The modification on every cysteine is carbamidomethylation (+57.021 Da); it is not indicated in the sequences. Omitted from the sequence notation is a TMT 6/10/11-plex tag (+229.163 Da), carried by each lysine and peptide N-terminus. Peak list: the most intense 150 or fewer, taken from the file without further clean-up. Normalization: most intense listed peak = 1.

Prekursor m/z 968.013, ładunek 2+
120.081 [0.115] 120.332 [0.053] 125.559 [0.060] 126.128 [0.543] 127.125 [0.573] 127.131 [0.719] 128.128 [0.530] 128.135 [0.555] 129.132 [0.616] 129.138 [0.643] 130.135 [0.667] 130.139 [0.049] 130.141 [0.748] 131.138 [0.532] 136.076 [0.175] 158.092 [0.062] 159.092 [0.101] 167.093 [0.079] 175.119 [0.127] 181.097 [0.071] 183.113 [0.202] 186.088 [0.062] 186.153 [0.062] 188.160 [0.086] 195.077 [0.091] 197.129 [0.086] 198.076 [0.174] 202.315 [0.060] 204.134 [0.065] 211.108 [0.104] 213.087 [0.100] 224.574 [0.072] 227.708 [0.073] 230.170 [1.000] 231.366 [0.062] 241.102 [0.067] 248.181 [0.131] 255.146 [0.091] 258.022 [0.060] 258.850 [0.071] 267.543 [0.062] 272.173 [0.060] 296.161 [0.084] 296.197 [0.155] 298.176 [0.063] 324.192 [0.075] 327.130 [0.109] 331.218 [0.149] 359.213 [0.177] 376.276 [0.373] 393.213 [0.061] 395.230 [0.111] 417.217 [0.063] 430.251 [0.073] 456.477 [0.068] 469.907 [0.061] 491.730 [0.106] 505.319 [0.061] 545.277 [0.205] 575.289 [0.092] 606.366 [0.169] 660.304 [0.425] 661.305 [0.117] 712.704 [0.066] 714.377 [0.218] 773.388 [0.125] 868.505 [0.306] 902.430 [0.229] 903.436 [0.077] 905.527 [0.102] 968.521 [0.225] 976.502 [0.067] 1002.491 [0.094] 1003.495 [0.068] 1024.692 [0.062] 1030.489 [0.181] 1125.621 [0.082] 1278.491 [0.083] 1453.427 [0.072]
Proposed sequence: EADDLEQWITEK
Certainty: near certain, 99%
Mods: only the fixed ones
Molecular formula: C80[13C]8H137N17[15N]2O29
Calculated mass: 1934.0039 Da
Intensity explained: 67%
Bond coverage: 10 of 11
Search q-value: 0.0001
Species: Mus musculus
Neutral mass: 1934.011 Da
Order not shown by the fragments: W8-I9
Ions assigned: 230.170: cleaved tag, 130.141: tag reporter, 127.131: tag reporter, 130.135: tag reporter, 129.138: tag reporter, 129.132: tag reporter, 127.125: tag reporter, 128.135: tag reporter, 126.128: tag reporter, 131.138: tag reporter, 128.128: tag reporter, 660.304: b4, 376.276: y1, 902.430: b6, 545.277: b3, 1030.489: b7, 359.213: b1, 606.366: y3, 331.218: a1, 773.388: b5, 661.305: b4 13C, 905.527: y5, 159.092: immonium W, 1002.491: a7, 903.436: b6 13C, 430.251: b2, 1003.495: a7 13C, 505.319: y2, 130.139: tag reporter

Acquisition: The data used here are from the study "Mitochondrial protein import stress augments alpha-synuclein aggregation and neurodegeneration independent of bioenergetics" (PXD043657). The material is from Mus musculus. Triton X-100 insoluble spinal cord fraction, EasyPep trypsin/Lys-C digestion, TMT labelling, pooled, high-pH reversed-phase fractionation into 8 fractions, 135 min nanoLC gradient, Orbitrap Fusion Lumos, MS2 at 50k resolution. Conditions of this sample: material: spinal cord, Triton X-100 insoluble fraction; extract: 0.5% Triton X-100 insoluble fraction. The proteins were cleaved with trypsin. Measurements were performed with Orbitrap Fusion Lumos as the instrument.